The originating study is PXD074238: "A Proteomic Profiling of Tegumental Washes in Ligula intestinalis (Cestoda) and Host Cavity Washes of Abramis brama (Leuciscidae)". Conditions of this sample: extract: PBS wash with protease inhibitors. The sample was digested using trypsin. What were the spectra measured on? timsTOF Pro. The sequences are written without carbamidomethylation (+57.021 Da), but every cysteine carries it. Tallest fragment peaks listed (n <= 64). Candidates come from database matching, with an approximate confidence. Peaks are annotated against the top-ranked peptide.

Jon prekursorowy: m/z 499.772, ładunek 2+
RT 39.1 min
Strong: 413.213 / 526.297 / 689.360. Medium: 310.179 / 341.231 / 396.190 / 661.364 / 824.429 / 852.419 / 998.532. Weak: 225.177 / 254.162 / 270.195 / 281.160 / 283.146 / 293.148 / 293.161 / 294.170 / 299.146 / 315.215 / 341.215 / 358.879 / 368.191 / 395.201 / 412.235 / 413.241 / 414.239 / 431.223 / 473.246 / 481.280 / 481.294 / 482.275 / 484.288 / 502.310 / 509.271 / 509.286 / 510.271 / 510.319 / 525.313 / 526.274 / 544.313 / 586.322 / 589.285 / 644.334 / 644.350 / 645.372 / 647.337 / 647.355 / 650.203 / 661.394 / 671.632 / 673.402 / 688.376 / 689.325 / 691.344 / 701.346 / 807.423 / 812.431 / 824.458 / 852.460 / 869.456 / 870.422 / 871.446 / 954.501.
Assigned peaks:
310.179: y2 +YK
586.322: y4 +LY
701.346: y5 +D
413.213: b3 +(fo)-RLD
526.297: b4 +L
689.360: b5 +Y
852.419: b6 +Y
293.148: y2-NH3
281.160: b2-NH3
395.201: b3-H2O
396.190: b3-NH3
509.271: b4-NH3
270.195: a2
661.364: a5
824.429: a6
998.532: p
Top hit: (fo)-RLDLYYK [0.85]; another sequence or form [0.15]
Backbone bonds with an ion: 5 of 6
Residues the ladder does not order: R1-L2